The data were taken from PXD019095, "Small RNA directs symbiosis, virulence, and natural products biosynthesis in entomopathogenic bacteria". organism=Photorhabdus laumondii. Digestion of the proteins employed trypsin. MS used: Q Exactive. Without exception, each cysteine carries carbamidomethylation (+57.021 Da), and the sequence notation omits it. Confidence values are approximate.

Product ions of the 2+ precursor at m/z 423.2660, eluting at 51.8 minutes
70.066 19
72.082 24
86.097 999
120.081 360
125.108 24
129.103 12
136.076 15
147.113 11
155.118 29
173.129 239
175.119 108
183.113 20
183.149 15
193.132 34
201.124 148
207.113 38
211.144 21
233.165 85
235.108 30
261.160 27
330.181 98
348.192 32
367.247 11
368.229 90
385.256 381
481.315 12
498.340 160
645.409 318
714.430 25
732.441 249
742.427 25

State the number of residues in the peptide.
Length: 7 residues.

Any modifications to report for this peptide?
None.

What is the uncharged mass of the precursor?
Take the m/z, subtract 1.00728, multiply what remains by 2, and you get 844.517 Da.

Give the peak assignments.
175.12 → y1 +R
385.26 → y3 +PI
498.34 → y4 +L
645.41 → y5 +F
732.44 → y6 +S
201.12 → b2 +LS
348.19 → b3 +F
367.25 → y3-H2O
368.23 → y3-NH3
481.32 → y4-NH3
714.43 → y6-H2O
183.11 → b2-H2O
330.18 → b3-H2O
173.13 → a2
183.15 → internal LP-CO
207.11 → internal SF-CO
211.14 → internal LP
233.17 → internal FL-CO
235.11 → internal SF
261.16 → internal FL
70.07 → Imm-P
86.10 → Imm-L/I
120.08 → Imm-F

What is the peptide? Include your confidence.
#1 LSFLPIR: almost certain, 99%

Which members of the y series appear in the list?
y1, y3, y4, y5 and y6.